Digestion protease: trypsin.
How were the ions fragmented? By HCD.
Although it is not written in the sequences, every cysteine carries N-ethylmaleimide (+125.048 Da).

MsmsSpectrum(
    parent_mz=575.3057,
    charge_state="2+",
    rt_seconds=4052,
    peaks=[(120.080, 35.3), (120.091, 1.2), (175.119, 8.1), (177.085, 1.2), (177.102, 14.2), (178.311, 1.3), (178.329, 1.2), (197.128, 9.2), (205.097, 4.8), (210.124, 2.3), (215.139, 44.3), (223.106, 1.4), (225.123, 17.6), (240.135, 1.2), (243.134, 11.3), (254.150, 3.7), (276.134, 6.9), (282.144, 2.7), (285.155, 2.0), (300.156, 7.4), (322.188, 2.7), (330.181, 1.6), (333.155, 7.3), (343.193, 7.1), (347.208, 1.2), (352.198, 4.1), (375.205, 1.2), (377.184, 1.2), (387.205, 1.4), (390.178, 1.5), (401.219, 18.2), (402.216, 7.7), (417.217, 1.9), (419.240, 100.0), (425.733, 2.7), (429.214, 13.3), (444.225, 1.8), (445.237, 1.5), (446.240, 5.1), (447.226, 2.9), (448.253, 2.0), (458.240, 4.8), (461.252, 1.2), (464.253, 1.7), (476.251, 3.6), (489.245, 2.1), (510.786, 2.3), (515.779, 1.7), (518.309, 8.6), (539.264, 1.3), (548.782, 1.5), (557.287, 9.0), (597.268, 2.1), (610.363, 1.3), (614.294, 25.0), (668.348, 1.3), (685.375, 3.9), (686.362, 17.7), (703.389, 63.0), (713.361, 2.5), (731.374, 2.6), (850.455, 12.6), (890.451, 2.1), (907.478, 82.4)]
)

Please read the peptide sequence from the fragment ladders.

The neutral mass of the precursor (m/z 575.3057, 2+) is 1148.597 Da.

y series, C-terminal residue first, counted from water plus a proton (19.018):
y1 175.119: +156.101 = R
y2 322.188: +147.069 = F
y3 419.240: +97.052 = P
y4 518.309: +99.069 = V
y6 703.389: +185.080 = a gap (could be A + N, or G + Q, in either order)
y7 850.455: +147.066 = F
y8 907.478: +57.023 = G
Delta mass, final y ion to intact peptide (MH+): 242.13 = a gap (could be E + L/I, or K + N, in either order)

Starting from a proton (1.007), the b series reads from the N-terminus:
b2 243.134: +242.127 = a gap (could be E + L/I, or K + N, in either order)
b3 300.156: +57.022 = G
b4 447.226: +147.070 = F
b ion 731.374: +284.148 = a gap (could be Q + R, in either order)
Subtracting water and the last b ion from MH+: 400.22 = a stretch of undetermined residues

Putting the steps together: (242.127 Da)GF(185.080 Da)VPFR. This is not a full sequence.

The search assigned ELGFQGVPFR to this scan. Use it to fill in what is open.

The gap of 242.127 is EL, calculated 242.127.
The gap of 185.080 is QG, calculated 185.080.
Calculated mass 1148.598 Da; observed 1148.597 Da.

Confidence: very strong
Fragment ions:
419.240	y3
907.478	y8
703.389	y6
215.139	a2
120.080	imm. F
614.294	b6-H2O
401.219	internal GVPF
686.362	y6-NH3
225.123	b2-H2O
177.102	internal GF-CO
429.214	b4-H2O
850.455	y7
243.134	b2
197.128	internal VP
518.309	y4
175.119	y1
402.216	y3-NH3
300.156	b3
333.155	internal GFQ
276.134	internal FQ
446.240	internal LGFQ
205.097	internal GF
352.198	y6++
254.150	internal GVP
447.226	b4
282.144	b3-H2O
425.733	y7++
322.188	y2
731.374	b7
713.361	b7-H2O
510.786	y9++
890.451	y8-NH3
285.155	internal QGV
417.217	y7-NH3++
390.178	internal GFQG